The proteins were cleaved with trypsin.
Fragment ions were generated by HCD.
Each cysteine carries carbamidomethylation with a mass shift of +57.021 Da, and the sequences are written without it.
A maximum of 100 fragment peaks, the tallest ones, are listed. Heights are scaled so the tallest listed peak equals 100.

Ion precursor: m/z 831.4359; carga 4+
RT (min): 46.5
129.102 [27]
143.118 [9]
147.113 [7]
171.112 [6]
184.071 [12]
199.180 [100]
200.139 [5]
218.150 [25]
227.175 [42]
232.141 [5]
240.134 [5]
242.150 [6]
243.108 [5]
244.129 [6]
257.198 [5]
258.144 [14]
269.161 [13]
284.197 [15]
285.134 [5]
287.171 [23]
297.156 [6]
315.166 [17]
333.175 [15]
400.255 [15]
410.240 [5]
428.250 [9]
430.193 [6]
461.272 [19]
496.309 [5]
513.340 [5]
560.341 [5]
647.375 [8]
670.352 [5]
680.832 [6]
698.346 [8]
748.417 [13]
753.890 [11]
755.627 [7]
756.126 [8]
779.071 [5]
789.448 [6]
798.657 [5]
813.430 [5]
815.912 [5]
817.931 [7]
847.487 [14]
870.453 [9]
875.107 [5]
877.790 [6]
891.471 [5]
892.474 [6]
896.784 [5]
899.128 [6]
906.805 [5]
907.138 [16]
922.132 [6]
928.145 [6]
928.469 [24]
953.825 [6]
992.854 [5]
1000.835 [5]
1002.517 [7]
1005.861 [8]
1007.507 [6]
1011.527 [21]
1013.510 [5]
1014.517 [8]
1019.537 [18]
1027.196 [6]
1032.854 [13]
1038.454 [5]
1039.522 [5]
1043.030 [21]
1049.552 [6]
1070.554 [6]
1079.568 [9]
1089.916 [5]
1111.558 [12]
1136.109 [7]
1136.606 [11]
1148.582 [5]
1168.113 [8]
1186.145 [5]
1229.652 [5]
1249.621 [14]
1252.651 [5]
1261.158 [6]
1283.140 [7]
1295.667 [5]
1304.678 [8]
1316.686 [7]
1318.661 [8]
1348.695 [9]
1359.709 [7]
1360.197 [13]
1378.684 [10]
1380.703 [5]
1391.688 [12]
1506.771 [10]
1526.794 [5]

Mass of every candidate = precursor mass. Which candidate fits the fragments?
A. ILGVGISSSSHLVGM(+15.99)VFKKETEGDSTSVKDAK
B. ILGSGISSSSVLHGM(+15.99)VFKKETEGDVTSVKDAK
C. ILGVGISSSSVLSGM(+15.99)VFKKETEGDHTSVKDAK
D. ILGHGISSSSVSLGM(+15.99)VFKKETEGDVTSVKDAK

The answer is ILGSGISSSSVLHGM(+15.99)VFKKETEGDVTSVKDAK, option B.

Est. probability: 0.99
Fragment annotation: 199.180 -> a2 | 227.175 -> b2 | 129.102 -> y1-H2O | 218.150 -> y2 | 1043.030 -> y19++ | 461.272 -> y4 | 1019.537 -> y10 | 315.166 -> y3-H2O | 284.197 -> b3 | 333.175 -> y3 | 400.255 -> a5 | 258.144 -> int. KE | 847.487 -> y8 | 1249.621 -> y12 | 1032.854 -> y30+++ | 748.417 -> y7 | 1111.558 -> y20++ | 1391.688 -> y26++ | 1136.606 -> y21-CH4SO++ iso1 | 753.890 -> y14++ | 1506.771 -> y14 | 1378.684 -> y13 | 143.118 -> int. LG-CO | 1079.568 -> b21-NH3++ | 428.250 -> b5 | 647.375 -> y6 | 1014.517 -> y18++ | 1304.678 -> y24++ | 1168.113 -> y21++ | 817.931 -> y15++ | 147.113 -> y1 | 1136.109 -> y21-CH4SO++ | 1359.709 -> y26-CH4SO++ | 1002.517 -> y10-NH3 | 244.129 -> int. KD | 1070.554 -> y31+++ | 171.112 -> int. LG | 899.128 -> y25+++ | 1261.158 -> y23++ | 928.145 -> y26+++ | 680.832 -> y13-H2O++ | 891.471 -> y16++ | 240.134 -> int. KE-H2O | 1148.582 -> y11 | 410.240 -> b5-H2O | 1252.651 -> y23-NH3++ | 1295.667 -> y24-H2O++ | 560.341 -> y5 | 257.198 -> int. KK | 200.139 -> y2-H2O | 779.071 -> y21+++